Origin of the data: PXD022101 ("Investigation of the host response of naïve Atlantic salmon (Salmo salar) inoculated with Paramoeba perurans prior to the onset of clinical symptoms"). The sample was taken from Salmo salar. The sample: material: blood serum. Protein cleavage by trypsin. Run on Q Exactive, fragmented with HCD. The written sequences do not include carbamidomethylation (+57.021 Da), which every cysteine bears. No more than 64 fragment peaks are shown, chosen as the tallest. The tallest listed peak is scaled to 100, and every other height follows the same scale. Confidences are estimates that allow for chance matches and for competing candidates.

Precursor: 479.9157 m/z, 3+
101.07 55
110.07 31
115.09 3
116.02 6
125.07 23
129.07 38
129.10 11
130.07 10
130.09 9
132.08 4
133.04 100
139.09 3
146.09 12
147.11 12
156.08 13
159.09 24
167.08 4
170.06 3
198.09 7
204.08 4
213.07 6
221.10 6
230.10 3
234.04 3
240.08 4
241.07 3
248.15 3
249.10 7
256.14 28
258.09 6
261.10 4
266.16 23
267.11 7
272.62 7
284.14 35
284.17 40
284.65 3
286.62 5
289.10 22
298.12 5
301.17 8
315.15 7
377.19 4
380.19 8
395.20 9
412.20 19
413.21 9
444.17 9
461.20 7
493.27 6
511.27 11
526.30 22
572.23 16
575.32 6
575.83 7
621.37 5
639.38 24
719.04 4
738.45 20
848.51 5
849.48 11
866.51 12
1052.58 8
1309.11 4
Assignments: 147.11 y1; 284.17 y2; 413.21 y3; 526.30 y4; 639.38 y5; 738.45 y6; 866.51 y7; 575.32 y9²⁺; 129.07 b2; 289.10 b3; 572.23 b5; 129.10 y1-H2O; 130.09 y1-NH3; 266.16 y2-H2O; 395.20 y3-H2O; 848.51 y7-H2O; 849.48 y7-NH3; 101.07 a2; 261.10 a3; 230.10 CP-CO internal; 249.10 EH-H2O internal; 256.14 PW-CO internal; 258.09 CP internal; 267.11 EH internal; 284.14 PW internal; 315.15 WQ internal; 380.19 LEH internal; 412.20 PWQ internal; 444.17 CPW internal; 493.27 LLEH internal; 511.27 PWQV internal; 110.07 immonium H; 133.04 immonium C(cam); 159.09 immonium W; 575.83 y9²⁺ iso1
Likeliest peptide: GACPWQVLLEHK, 99%
PTMs: only the fixed ones
Formula: C65H100N18O17S
Calculated mass: 1436.7235 Da
Bond coverage: 9 of 11
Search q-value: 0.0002
Protein: Coagulation factor VIIi (f7i, A0ABM3D8P3)
Location: 197-208
Protein's organism: Salmo salar
Precursor neutral mass: 1436.725 Da
Stretches of unproven order: G1-A2, P4-W5